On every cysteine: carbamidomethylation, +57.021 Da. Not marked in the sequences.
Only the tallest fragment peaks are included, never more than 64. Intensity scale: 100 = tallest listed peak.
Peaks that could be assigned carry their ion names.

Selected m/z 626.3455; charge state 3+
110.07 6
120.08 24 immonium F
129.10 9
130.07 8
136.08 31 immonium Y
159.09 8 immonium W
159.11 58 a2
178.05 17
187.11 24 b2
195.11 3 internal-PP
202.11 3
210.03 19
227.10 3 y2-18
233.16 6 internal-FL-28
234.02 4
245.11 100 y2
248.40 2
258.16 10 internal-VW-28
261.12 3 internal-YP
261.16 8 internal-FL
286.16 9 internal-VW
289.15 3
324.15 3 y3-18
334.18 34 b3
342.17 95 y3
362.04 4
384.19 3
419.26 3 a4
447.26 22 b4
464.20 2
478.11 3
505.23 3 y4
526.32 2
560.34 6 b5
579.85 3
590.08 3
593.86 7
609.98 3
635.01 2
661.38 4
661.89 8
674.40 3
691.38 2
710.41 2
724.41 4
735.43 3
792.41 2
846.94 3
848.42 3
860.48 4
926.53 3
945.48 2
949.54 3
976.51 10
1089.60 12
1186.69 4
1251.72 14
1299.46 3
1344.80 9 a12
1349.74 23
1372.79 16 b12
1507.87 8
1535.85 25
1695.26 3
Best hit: SVFLIKGDKVWVYPPE (confidence 99%)
Matched intensity: 65%; Cleavages seen: 7 of 15; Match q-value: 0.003; Observed mass: 1876.015 Da

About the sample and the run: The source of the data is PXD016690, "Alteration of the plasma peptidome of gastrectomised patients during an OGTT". The sample under study is from Homo sapiens. The sample: material: blood plasma; extract: acetonitrile precipitation and HLB solid-phase extraction (peptides). Peptides analyzed as is, no protease digest. The measurements were made on Q Exactive.